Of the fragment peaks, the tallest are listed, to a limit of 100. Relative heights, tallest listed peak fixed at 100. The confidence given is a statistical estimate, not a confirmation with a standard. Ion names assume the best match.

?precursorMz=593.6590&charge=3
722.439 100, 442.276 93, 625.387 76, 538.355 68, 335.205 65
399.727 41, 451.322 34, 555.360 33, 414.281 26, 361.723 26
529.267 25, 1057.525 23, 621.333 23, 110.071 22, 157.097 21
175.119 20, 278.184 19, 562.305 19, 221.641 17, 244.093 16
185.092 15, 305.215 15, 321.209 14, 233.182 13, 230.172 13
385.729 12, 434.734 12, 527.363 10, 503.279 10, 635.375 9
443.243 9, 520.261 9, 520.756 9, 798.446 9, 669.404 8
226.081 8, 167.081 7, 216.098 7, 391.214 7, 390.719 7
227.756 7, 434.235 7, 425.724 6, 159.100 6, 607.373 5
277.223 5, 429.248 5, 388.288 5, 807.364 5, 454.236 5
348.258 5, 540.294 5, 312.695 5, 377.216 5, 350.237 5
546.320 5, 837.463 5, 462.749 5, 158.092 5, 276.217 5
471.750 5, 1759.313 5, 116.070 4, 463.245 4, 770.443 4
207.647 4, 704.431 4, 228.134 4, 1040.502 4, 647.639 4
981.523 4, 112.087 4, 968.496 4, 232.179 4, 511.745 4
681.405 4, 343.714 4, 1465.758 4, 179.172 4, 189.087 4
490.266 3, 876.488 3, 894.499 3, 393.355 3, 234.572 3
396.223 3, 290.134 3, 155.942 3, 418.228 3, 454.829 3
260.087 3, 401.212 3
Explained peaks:
y1 +K(tmtpro): 451.322
y2 +S: 538.355
y3 +S: 625.387
y4 +P: 722.439
y4 2+: 361.723
y5 +D: 837.463
y7 +SG: 981.523
b1 +(tmtpro)-H: 442.276
b1 2+: 221.641
b2 +L: 555.360
b2 2+: 278.184
b3 +N: 669.404
b3 2+: 335.205
b4 +E: 798.446
b4 2+: 399.727
b5 2+ +S: 443.243
b6 2+ +G: 471.750
b7 +D: 1057.525
b7 2+: 529.267
y3-H2O: 607.373
y4-H2O: 704.431
b4-H2O 2+: 390.719
b4-NH3 2+: 391.214
b5-H2O 2+: 434.235
b5-NH3 2+: 434.734
b6-H2O 2+: 462.749
b6-NH3 2+: 463.245
b7-NH3: 1040.502
b7-H2O 2+: 520.261
b7-NH3 2+: 520.756
a1: 414.281
a2: 527.363
internal PS-CO: 157.097
internal PS-H2O: 167.081
internal PS: 185.092
internal NE-CO: 216.098
internal NE-H2O: 226.081
internal LN: 228.134
internal NE: 244.093
internal SGD: 260.087
imm(H): 110.071
cleaved tag: 305.215
Interpretation: (tmtpro)-HLNESGDPSSK(tmtpro) (prob. 99%)
PTMs: a TMTpro tag on the N-terminus and a TMTpro tag on K11
Formula: C63[13C]14H125N17[15N]4O26
Calculated monoisotopic mass: 1777.9456 Da
Mass error: +5.4 ppm
Explained intensity: 74%
Bonds covered: 10 of 10
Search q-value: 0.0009
Residues whose order the peaks leave open: none

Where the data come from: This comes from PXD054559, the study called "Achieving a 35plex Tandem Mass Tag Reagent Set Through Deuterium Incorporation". In terms of species, the sample is from Homo sapiens. Sample conditions: material: cells. Protease for the digest: trypsin. Fragmentation was done with HCD.